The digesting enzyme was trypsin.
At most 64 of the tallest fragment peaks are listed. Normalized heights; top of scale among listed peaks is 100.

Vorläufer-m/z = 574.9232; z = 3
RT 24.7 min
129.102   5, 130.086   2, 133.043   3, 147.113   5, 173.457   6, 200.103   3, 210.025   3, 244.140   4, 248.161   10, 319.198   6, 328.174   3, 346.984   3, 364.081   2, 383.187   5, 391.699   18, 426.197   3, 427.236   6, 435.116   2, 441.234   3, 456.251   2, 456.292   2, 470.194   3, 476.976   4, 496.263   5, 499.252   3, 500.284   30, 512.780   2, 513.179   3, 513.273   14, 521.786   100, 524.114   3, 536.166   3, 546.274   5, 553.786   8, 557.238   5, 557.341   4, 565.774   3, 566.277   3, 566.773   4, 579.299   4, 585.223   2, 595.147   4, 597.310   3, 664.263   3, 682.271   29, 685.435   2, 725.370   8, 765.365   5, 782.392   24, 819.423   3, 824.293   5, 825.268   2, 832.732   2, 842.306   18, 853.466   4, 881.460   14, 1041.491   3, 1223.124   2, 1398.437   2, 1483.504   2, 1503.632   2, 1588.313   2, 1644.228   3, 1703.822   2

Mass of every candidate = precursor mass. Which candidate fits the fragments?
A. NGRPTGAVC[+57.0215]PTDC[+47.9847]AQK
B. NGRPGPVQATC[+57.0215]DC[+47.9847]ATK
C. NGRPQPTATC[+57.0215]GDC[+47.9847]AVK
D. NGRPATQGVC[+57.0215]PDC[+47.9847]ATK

Answer D: NGRPATQGVC[+57.0215]PDC[+47.9847]ATK. Matched fragment ions of the b and y series: 2 for A, 7 for B, 2 for C and 16 for D.

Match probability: 0.90
Peaks accounted for: 129.102: y1-H2O, 130.086: y1-NH3, 133.043: imm C(cam), 147.113: y1, 248.161: y2, 319.198: y3, 328.174: b3, 364.081: int. PDC[+47.9847], 383.187: b8-NH3^2+, 391.699: b8^2+, 435.116: int. PDC[+47.9847]A, 441.234: b9^2+, 470.194: y4, 496.263: b5, 524.114: int. C[+57.0215]PDC[+47.9847], 536.166: int. PDC[+47.9847]AT, 579.299: b6-H2O, 585.223: y5, 597.310: b6, 664.263: y6-H2O, 682.271: y6, 725.370: b7, 765.365: b8-NH3, 782.392: b8, 824.293: y7-H2O, 842.306: y7, 853.466: a9, 881.460: b9, 1041.491: b10